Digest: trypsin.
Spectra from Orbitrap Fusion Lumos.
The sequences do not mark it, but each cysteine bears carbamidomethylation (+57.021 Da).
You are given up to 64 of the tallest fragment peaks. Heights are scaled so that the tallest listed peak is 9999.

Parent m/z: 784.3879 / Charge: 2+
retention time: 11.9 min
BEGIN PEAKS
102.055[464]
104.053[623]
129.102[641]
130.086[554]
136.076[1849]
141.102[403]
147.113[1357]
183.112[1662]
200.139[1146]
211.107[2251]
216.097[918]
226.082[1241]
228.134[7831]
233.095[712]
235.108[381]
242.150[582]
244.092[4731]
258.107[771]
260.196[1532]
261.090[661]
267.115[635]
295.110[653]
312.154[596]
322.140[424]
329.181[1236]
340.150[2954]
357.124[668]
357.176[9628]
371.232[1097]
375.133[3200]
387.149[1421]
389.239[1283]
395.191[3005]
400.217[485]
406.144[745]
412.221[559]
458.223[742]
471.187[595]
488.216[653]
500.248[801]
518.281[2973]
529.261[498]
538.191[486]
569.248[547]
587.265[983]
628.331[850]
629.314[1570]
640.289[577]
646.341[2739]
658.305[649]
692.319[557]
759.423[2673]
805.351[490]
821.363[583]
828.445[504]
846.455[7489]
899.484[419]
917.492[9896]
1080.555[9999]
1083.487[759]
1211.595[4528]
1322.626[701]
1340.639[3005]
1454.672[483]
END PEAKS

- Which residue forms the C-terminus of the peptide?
  Lysine, K.

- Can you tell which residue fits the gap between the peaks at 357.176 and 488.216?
  The interval measures 131.040 and matches methionine (M), residue mass 131.040.

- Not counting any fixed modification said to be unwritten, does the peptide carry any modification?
  No modifications to list.

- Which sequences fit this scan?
  INEMYASLQEELK, probability 99%

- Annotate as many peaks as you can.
  102.06 imm E, 104.05 imm M, 129.10 y1-H2O+, 130.09 y1-NH3+, 136.08 imm Y, 147.11 y1+, 200.14 a2+, 211.11 b2-NH3+, 216.10 int. NE-CO, 226.08 int. NE-H2O, 228.13 b2+, 233.10 int. EM-CO, 235.11 int. YA, 242.15 int. LQ, 244.09 int. NE, 258.11 int. QE, 260.20 y2+, 261.09 int. EM, 267.12 int. MY-CO, 295.11 int. MY, 322.14 int. YAS, 329.18 a3+, 340.15 b3-NH3+, 357.12 int. NEM-H2O, 357.18 b3+, 371.23 y3-H2O+, 375.13 int. NEM, 387.15 int. QEE, 389.24 y3+, 400.22 int. ASLQ, 458.22 int. SLQE, 471.19 b4-NH3+, 488.22 b4+, 518.28 y4+, 538.19 int. NEMY, 628.33 y5-H2O+, 629.31 y5-NH3+, 646.34 y5+, 759.42 y6+, 828.45 y7-H2O+, 846.46 y7+, 899.48 y8-H2O+, 917.49 y8+, 1080.56 y9+, 1211.60 y10+, 1322.63 y11-H2O+, 1340.64 y11+, 1454.67 y12+

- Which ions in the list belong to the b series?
  b2, b3 and b4.

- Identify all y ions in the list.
  y1, y2, y3, y4, y5, y6, y7, y8, y9, y10, y11 and y12.

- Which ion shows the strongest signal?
  mz=1080.555; ion=y9+; description=the last 9 residues (YASLQEELK), charge 1+